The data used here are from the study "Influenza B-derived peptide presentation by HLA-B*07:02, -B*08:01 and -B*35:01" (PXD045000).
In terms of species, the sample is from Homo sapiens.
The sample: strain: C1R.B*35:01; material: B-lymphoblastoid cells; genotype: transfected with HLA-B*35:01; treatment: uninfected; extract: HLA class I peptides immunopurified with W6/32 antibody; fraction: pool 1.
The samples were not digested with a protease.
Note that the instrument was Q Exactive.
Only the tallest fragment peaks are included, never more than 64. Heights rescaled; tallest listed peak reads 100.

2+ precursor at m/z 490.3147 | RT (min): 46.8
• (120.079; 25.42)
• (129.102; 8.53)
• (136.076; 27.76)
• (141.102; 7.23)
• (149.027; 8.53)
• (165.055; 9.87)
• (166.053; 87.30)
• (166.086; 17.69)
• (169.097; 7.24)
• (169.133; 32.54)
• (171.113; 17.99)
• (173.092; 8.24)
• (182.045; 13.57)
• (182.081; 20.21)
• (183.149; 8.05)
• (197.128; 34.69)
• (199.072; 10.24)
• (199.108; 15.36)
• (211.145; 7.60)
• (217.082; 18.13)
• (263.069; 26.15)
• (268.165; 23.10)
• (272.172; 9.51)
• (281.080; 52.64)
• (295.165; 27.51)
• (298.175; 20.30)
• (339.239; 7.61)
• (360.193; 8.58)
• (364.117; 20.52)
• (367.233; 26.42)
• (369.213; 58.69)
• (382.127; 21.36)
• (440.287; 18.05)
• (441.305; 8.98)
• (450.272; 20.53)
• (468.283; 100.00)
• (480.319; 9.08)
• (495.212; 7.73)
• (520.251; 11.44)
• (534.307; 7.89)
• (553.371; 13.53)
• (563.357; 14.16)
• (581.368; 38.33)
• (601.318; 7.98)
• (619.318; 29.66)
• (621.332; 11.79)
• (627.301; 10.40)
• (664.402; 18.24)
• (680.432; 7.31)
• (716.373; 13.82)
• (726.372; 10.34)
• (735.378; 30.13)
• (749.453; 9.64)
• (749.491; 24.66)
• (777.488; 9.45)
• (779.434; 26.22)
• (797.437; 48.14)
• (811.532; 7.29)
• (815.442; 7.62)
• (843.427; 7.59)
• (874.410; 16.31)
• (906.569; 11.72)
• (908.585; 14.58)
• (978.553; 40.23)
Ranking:
- APLEKPIVL (good, 90%)
PTMs: none | Elemental formula: C47H82N10O12 | Calculated monoisotopic mass: 978.6114 Da | Precursor mass error: +3.5 ppm | Matched intensity: 5% | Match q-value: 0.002 | Source protein: Nonsense-mediated mRNA decay factor SMG9 (SMG9, Q9H0W8) | Location: 92-100 | Neutral mass: 978.615 Da | Order taken from the database: L3-K5, P6-I7, V8-L9
Ion assignments: 141.102 a2 | 169.097 b2 | 441.305 y4 | 680.432 y6-H2O | 749.453 b7 | 811.532 y7 | 908.585 y8
Probable co-eluting peptide: GPVEHVPVF (2+), giving 166.086 y1 | 520.251 b5 | 619.318 b6 | 716.373 b7 | 815.442 b8